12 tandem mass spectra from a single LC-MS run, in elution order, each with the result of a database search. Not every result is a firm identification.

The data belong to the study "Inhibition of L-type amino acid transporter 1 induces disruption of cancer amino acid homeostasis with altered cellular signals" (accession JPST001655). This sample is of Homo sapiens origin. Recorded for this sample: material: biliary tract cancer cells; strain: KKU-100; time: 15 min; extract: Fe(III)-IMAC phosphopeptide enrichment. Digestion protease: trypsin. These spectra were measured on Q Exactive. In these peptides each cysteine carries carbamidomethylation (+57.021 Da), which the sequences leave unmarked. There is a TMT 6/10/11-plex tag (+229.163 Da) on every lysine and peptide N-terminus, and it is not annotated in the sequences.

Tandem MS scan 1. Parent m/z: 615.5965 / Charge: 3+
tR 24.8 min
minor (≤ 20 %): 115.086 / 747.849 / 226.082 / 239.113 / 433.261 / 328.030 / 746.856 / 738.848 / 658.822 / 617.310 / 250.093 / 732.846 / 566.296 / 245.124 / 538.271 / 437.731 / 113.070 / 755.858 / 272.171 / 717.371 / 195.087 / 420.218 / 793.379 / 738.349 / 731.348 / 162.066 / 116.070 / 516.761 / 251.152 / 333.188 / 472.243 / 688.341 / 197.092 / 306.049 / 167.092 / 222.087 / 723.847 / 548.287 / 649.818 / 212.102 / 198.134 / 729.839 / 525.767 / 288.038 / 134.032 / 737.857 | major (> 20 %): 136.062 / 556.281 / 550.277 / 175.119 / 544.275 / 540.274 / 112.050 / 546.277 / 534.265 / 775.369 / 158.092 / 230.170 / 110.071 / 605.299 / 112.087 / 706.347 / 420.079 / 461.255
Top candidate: SGSSS[Phospho]TRS[Phospho]TANSASR 65%; or SGSSS[Phospho]T[Phospho]RSTANSASR 15%; or SGSSS[Phospho]TRST[Phospho]ANSASR 10%
Explained peaks (top candidate): 112.087 -> imm. R-NH3, 158.092 -> y1-NH3+, 175.119 -> y1+, 230.170 -> cleaved tag, 245.124 -> y2-NH3+, 333.188 -> y3+, 420.218 -> y4+, 433.261 -> a3+, 437.731 -> b7-H3PO4++, 461.255 -> b3+, 516.761 -> y10-H3PO4++, 534.265 -> y5+, 548.287 -> b4+, 605.299 -> y6+, 617.310 -> b5-H3PO4+, 688.341 -> y7-H2O+, 706.347 -> y7+, 775.369 -> y8-H3PO4+

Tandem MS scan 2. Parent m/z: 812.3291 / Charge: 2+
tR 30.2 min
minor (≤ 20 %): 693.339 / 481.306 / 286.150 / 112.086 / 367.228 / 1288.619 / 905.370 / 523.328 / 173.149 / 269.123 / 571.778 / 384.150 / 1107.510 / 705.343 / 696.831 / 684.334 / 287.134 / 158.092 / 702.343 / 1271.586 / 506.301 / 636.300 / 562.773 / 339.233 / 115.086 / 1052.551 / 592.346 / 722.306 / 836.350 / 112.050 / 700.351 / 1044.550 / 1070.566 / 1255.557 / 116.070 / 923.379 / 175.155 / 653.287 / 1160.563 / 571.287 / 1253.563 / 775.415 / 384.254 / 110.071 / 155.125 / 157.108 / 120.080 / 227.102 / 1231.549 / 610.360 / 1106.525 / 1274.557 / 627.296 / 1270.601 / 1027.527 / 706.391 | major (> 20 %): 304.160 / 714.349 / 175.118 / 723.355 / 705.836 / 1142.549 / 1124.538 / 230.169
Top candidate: HRS[Phospho]NS[Phospho]FSDER 95%
Explained peaks: 110.071 -> imm. H, 112.086 -> imm. R-NH3, 120.080 -> imm. F, 157.108 -> y1-H2O+, 158.092 -> y1-NH3+, 175.118 -> y1+, 230.169 -> cleaved tag, 286.150 -> y2-H2O+, 287.134 -> y2-NH3+, 304.160 -> y2+, 339.233 -> a1+, 367.228 -> b1+, 506.301 -> b2-NH3+, 523.328 -> b2+, 592.346 -> b3-H3PO4+, 653.287 -> y5+, 706.391 -> b4-H3PO4+, 722.306 -> y6-H3PO4+, 836.350 -> y7-H3PO4+

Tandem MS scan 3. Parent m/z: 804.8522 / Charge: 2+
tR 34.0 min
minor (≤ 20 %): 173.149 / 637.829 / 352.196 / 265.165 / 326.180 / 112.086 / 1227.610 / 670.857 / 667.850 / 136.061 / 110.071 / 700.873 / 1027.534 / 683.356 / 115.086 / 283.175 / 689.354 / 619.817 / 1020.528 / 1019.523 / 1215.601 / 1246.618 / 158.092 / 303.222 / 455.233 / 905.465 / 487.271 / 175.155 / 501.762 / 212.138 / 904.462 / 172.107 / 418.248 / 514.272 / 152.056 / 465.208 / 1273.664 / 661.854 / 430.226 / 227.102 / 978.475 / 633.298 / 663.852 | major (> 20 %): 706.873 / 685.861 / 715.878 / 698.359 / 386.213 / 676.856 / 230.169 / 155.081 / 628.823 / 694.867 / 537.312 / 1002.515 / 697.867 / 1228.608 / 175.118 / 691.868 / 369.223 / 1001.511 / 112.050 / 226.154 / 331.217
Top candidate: TSS[Phospho]SERVS[Phospho]PGGR 50%; or TSSS[Phospho]ERVS[Phospho]PGGR 35%; or other 15%
Explained peaks (top candidate): 112.086 -> imm. R-NH3, 158.092 -> y1-NH3+, 175.118 -> y1+, 230.169 -> cleaved tag, 303.222 -> a1+, 331.217 -> b1+, 386.213 -> y4+, 418.248 -> b2+, 430.226 -> b6-H3PO4++, 455.233 -> y5-H3PO4+, 487.271 -> b3-H3PO4+

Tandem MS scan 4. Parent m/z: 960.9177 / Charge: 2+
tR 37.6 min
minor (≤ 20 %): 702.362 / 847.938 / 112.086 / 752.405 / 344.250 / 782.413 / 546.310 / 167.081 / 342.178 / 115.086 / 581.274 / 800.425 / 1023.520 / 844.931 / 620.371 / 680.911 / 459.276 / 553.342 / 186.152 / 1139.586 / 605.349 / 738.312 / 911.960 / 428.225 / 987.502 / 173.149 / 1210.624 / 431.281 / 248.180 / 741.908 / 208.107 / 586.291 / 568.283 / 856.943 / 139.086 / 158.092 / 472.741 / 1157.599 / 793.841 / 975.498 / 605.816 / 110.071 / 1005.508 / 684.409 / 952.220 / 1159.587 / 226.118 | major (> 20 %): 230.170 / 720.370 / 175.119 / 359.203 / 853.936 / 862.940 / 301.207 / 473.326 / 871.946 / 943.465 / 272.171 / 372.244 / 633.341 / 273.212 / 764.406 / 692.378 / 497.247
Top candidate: AASSSSPGS[Phospho]PVASS[Phospho]PSR 75%; or AASSSS[Phospho]PGSPVASS[Phospho]PSR 20%
Explained peaks (top candidate): 112.086 -> imm. R-NH3, 158.092 -> y1-NH3+, 175.119 -> y1+, 230.170 -> cleaved tag, 273.212 -> a1+, 301.207 -> b1+, 342.178 -> y3-NH3+, 344.250 -> a2+, 359.203 -> y3+, 372.244 -> b2+, 428.225 -> y4-H3PO4+, 431.281 -> a3+, 459.276 -> b3+, 546.310 -> b4+, 586.291 -> y6-H3PO4+, 605.349 -> a5+, 633.341 -> b5+, 692.378 -> a6+, 702.362 -> b6-H2O+, 720.370 -> b6+, 782.413 -> y8-H3PO4+, 943.465 -> b9-H3PO4+, 1139.586 -> b11-H3PO4+, 1210.624 -> b12-H3PO4+

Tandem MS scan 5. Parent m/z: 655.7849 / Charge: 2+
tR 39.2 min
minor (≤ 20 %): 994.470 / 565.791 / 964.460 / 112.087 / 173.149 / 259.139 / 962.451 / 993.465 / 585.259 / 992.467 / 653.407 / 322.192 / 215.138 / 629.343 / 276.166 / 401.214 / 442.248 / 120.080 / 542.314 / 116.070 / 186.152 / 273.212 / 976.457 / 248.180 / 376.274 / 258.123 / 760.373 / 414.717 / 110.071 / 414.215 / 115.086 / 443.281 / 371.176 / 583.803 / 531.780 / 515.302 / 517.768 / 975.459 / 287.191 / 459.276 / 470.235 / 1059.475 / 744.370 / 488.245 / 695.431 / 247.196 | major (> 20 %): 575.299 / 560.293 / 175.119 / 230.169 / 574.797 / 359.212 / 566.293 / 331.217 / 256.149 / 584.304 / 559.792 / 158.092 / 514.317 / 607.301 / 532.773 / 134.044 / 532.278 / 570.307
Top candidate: EM[Oxidation]QS[Phospho]SFTR 60%; or EM[Oxidation]QSS[Phospho]FTR 30%
Explained peaks (top candidate): 112.087 -> imm. R-NH3, 120.080 -> imm. F, 158.092 -> y1-NH3+, 175.119 -> y1+, 230.169 -> cleaved tag, 259.139 -> y2-NH3+, 276.166 -> y2+, 331.217 -> a1+, 359.212 -> b1+, 442.248 -> b2-CH4SO+, 488.245 -> b2-H2O+, 570.307 -> b3-CH4SO+

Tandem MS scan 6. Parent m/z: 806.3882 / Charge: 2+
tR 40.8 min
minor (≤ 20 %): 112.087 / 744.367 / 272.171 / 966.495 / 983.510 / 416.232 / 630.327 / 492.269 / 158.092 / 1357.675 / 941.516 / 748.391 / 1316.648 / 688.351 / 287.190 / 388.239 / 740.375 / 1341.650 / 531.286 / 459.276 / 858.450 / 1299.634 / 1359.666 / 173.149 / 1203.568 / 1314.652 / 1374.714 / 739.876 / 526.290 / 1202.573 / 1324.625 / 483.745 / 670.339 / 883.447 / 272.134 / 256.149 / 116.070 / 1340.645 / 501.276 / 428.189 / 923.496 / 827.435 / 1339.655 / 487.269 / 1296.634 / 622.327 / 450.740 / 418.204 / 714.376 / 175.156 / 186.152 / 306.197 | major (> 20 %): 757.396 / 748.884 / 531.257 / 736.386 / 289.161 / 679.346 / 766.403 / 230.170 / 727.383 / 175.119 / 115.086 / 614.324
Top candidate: GEDVNRT[Phospho]LEGGR 99%
Explained peaks: 112.087 -> imm. R-NH3, 158.092 -> y1-NH3+, 175.119 -> y1+, 230.170 -> cleaved tag, 272.134 -> y3-NH3+, 287.190 -> b1+, 289.161 -> y3+, 388.239 -> a2+, 416.232 -> b2+, 418.204 -> y4+, 450.740 -> b6++, 492.269 -> y9-H3PO4++, 531.257 -> b3+, 531.286 -> y5+, 614.324 -> y6-H3PO4+, 630.327 -> b4+, 670.339 -> b11-H3PO4++, 744.367 -> b5+, 757.396 -> parent-H3PO4++, 883.447 -> b6-NH3+, 983.510 -> b7-H3PO4+

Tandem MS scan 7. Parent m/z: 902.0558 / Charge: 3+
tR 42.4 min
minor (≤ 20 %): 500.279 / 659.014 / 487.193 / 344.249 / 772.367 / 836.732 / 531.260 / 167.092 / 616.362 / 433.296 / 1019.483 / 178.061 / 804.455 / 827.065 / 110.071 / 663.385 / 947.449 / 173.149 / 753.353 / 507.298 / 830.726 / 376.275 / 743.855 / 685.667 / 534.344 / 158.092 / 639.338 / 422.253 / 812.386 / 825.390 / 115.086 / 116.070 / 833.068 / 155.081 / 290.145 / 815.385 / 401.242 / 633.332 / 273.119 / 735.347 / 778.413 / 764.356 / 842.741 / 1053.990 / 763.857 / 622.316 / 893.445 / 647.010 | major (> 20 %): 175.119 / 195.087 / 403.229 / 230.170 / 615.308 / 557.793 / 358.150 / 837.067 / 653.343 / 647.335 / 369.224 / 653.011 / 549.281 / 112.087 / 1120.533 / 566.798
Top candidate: RTEARSS[Phospho]DEENGPPSS[Phospho]PDLDR 65%; or RTEARS[Phospho]SDEENGPPSS[Phospho]PDLDR 25%; or RTEARSS[Phospho]DEENGPPS[Phospho]SPDLDR 5%
Explained peaks (top candidate): 112.087 -> imm. R-NH3, 158.092 -> y1-NH3+, 175.119 -> y1+, 230.170 -> cleaved tag, 273.119 -> y2-NH3+, 290.145 -> y2+, 403.229 -> y3+, 422.253 -> b5++, 500.279 -> b7-H3PO4++, 557.793 -> b8-H3PO4++, 615.308 -> y5+, 616.362 -> b3+, 622.316 -> b9-H3PO4++, 743.855 -> b11-H3PO4++, 772.367 -> b12-H3PO4++

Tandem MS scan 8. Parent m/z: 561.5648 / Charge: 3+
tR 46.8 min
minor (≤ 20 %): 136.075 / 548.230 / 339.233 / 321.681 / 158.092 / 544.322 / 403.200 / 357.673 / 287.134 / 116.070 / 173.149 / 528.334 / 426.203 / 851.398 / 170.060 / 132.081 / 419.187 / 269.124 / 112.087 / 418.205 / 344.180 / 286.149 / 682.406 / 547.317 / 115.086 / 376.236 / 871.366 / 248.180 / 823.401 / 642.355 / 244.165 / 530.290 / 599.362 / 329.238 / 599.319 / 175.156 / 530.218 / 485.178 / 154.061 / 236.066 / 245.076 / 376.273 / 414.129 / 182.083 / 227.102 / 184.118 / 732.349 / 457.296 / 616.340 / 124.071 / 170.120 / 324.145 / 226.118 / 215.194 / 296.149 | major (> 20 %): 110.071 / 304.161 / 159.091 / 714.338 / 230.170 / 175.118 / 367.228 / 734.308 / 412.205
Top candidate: HYS[Phospho]DHWEDER 99%
Explained peaks: 110.071 -> imm. H, 112.087 -> imm. R-NH3, 136.075 -> imm. Y, 158.092 -> y1-NH3+, 159.091 -> imm. W, 175.118 -> y1+, 184.118 -> b1++, 230.170 -> cleaved tag, 245.076 -> ED internal, 286.149 -> y2-H2O+, 287.134 -> y2-NH3+, 296.149 -> HW-CO internal, 304.161 -> y2+, 324.145 -> HW internal, 339.233 -> a1+, 357.673 -> b4-H3PO4++, 367.228 -> b1+, 419.187 -> y3+, 426.203 -> b5-H3PO4++, 530.218 -> y4-H2O+, 530.290 -> b2+, 548.230 -> y4+, 714.338 -> b4-H3PO4+, 734.308 -> y5+, 851.398 -> b5-H3PO4+, 871.366 -> y6+

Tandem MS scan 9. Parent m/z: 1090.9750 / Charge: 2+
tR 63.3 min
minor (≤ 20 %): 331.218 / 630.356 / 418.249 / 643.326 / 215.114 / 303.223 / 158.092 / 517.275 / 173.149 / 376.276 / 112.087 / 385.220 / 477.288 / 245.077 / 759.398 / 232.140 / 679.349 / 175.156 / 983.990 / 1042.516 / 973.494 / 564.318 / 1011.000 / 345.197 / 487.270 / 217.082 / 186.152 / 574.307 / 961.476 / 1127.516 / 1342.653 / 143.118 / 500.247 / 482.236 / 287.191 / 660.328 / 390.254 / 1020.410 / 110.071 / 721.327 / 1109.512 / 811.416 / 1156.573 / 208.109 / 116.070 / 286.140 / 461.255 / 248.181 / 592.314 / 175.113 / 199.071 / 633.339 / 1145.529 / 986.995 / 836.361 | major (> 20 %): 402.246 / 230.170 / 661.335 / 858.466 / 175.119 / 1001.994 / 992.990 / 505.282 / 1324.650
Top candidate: TSSSS[Phospho]PANS[Phospho]DVEIDGIGR 90%
Explained peaks: 112.087 -> imm. R-NH3, 158.092 -> y1-NH3+, 175.119 -> y1+, 215.114 -> y2-NH3+, 230.170 -> cleaved tag, 232.140 -> y2+, 286.140 -> IDG internal, 303.223 -> a1+, 331.218 -> b1+, 385.220 -> y4-NH3+, 390.254 -> a2+, 402.246 -> y4+, 418.249 -> b2+, 477.288 -> a3+, 487.270 -> b3-H2O+, 500.247 -> y5-NH3+, 505.282 -> b3+, 517.275 -> y5+, 564.318 -> a4+, 574.307 -> b4-H2O+, 592.314 -> b4+, 630.356 -> y6+, 661.335 -> b5-H3PO4+, 759.398 -> y7+, 858.466 -> y8+, 973.494 -> y9+, 1042.516 -> y10-H3PO4+, 1324.650 -> y13-H3PO4+

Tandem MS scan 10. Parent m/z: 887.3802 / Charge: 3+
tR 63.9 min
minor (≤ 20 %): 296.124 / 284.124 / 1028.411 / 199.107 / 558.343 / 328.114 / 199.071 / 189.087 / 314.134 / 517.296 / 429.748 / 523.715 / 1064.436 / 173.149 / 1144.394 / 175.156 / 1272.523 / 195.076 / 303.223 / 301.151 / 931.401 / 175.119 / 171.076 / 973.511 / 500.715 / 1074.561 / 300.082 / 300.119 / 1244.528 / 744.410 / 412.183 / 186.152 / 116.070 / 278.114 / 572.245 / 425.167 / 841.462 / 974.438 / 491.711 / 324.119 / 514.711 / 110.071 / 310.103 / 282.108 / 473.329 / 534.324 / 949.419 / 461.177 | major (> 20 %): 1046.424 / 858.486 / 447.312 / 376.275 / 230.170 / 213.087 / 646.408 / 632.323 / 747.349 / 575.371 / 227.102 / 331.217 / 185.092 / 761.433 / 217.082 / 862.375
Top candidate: TWDDDS[Phospho]DPESETDPDAQAK 99%
Explained peaks: 185.092 -> DP-CO internal, 189.087 -> ES-CO internal, 199.071 -> ES-H2O internal, 199.107 -> PE-CO internal, 213.087 -> DP internal, 217.082 -> ES internal, 227.102 -> PE internal, 230.170 -> cleaved tag, 284.124 -> PDA internal, 296.124 -> PES-H2O internal, 303.223 -> a1+, 314.134 -> PES internal, 328.114 -> DPD internal, 331.217 -> b1+, 376.275 -> y1+, 412.183 -> PDAQ internal, 429.748 -> y6++, 447.312 -> y2+, 517.296 -> b2+, 558.343 -> y3-NH3+, 575.371 -> y3+, 632.323 -> b3+, 646.408 -> y4+, 744.410 -> y5-NH3+, 747.349 -> b4+, 761.433 -> y5+, 841.462 -> y6-NH3+, 858.486 -> y6+, 862.375 -> b5+, 931.401 -> b6-H3PO4+, 973.511 -> y7+, 1046.424 -> b7-H3PO4+, 1074.561 -> y8+, 1144.394 -> b7+, 1272.523 -> b9-H3PO4+

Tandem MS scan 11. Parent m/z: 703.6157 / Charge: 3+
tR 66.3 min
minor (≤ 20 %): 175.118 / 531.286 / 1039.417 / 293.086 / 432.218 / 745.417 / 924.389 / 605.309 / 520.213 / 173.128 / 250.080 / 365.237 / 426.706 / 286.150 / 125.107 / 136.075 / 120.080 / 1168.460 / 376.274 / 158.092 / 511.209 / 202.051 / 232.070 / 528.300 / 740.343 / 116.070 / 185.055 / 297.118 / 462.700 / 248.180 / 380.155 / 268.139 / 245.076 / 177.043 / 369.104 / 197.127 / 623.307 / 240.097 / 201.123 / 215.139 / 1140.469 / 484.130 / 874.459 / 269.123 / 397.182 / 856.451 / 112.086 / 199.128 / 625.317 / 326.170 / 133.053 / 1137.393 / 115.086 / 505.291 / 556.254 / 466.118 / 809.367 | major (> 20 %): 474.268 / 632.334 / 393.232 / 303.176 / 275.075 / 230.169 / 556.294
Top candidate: YYS[Phospho]DS[Phospho]DDELTVEQR 99%
Explained peaks: 112.086 -> imm. R-NH3, 136.075 -> imm. Y, 158.092 -> y1-NH3+, 175.118 -> y1+, 230.169 -> cleaved tag, 286.150 -> y2-NH3+, 303.176 -> y2+, 365.237 -> a1+, 393.232 -> b1+, 432.218 -> y3+, 528.300 -> a2+, 531.286 -> y4+, 556.294 -> b2+, 625.317 -> b3-H3PO4+, 632.334 -> y5+, 740.343 -> b4-H3PO4+, 745.417 -> y6+, 856.451 -> y7-H2O+, 874.459 -> y7+, 1137.393 -> b7-H3PO4+

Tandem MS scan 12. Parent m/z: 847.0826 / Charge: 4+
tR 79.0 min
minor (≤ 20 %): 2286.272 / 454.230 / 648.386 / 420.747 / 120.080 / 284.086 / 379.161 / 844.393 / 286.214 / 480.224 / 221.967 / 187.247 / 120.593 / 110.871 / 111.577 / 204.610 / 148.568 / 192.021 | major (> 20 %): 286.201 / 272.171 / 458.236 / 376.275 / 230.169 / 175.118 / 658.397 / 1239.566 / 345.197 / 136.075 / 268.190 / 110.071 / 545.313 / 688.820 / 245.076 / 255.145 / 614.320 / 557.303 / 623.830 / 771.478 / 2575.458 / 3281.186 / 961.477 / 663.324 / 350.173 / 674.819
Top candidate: DFLSGPDYDHVTGS[Phospho]DS[Phospho]EDEDEEVGEPR 40%; or DFLSGPDYDHVT[Phospho]GSDS[Phospho]EDEDEEVGEPR 25%; or DFLSGPDYDHVT[Phospho]GS[Phospho]DSEDEDEEVGEPR 25%
Explained peaks (top candidate): 110.071 -> imm. H, 120.080 -> imm. F, 136.075 -> imm. Y, 175.118 -> y1+, 230.169 -> cleaved tag, 255.145 -> y2-NH3+, 272.171 -> y2+, 345.197 -> b1+, 458.236 -> y4+, 557.303 -> y5+, 688.820 -> b10++, 961.477 -> b7+, 1239.566 -> b9+